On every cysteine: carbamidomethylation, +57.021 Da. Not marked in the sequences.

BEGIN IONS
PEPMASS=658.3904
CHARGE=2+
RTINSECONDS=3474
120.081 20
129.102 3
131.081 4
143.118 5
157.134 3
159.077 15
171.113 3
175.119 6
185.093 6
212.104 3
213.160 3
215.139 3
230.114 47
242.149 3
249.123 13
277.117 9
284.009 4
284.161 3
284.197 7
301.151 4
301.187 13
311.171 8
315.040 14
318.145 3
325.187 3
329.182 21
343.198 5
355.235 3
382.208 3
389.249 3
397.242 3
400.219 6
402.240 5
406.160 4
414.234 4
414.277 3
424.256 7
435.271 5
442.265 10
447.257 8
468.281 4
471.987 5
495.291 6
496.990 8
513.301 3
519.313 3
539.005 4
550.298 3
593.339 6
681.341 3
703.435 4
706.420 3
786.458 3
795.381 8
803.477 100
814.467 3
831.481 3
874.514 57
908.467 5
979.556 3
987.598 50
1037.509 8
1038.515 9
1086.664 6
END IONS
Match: SAAVLAPLGFTLR
How sure: secure, 99%
Next best: n/a
Elemental formula: C61H102N16O16
Explained intensity: 72%
Bond coverage: 9 of 12
Measured neutral mass: 1314.766 Da
Labelled peaks: {"y_1": 175.119, "y_3": 389.249, "y_5": 593.339, "y_6": 706.420, "y_7": 803.477, "y_7(2+)": 402.240, "y_8": 874.514, "y_9": 987.598, "y_10": 1086.664, "b_2": 159.077, "b_3": 230.114, "b_4": 329.182, "b_5": 442.265, "b_6": 513.301, "y_7-NH3": 786.458, "b_3-H2O": 212.104, "b_4-H2O": 311.171, "b_5-H2O": 424.256, "b_6-H2O": 495.291, "a_2": 131.081, "a_4": 301.187, "int(AV-CO)": 143.118, "int(AV)": 171.113, "int(VL)": 213.160, "int(TL)": 215.139, "int(AAV)": 242.149, "int(FT)": 249.123, "int(AVL)": 284.197, "int(AAVL)": 355.235, "Imm-F": 120.081}

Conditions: The sample was obtained from Homo sapiens. Fragmentation was done with HCD.